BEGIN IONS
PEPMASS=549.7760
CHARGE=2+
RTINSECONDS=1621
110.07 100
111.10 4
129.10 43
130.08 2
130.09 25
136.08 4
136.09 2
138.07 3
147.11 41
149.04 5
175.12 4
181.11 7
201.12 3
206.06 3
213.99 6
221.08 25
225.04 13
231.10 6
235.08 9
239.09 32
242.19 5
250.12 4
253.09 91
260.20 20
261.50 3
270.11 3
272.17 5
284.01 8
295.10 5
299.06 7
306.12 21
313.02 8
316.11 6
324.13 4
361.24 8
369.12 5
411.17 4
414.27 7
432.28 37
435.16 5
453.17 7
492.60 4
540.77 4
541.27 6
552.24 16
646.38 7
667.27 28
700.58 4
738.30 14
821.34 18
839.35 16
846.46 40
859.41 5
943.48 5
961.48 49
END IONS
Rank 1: HDAEVDATLK 99%
Modified residues: none
Formula: C46H75N13O18
Precursor error: +2.0 ppm
Cleavages seen: 9 of 9
Protein's organism: Homo sapiens
Residues the ladder does not order: none
Ions assigned: 110.07 = immonium H; 253.09 = b2; 961.48 = y9; 129.10 = y1-H2O; 147.11 = y1; 846.46 = y8; 432.28 = y4; 667.27 = b6; 130.09 = y1-NH3; 306.12 = b3-H2O; 260.20 = y2; 821.34 = b8-H2O; 552.24 = b5; 839.35 = b8; 738.30 = b7; 235.08 = b2-H2O; 361.24 = y3; 453.17 = b4; 414.27 = y4-H2O; 646.38 = y6; 316.11 = int(DAE); 242.19 = y2-H2O; 943.48 = y9-H2O; 435.16 = b4-H2O; 411.17 = b8-H2O^2+; 540.77 = p-H2O^2+; 324.13 = b3

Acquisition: Sample organism: Homo sapiens. Method used for fragmentation: HCD.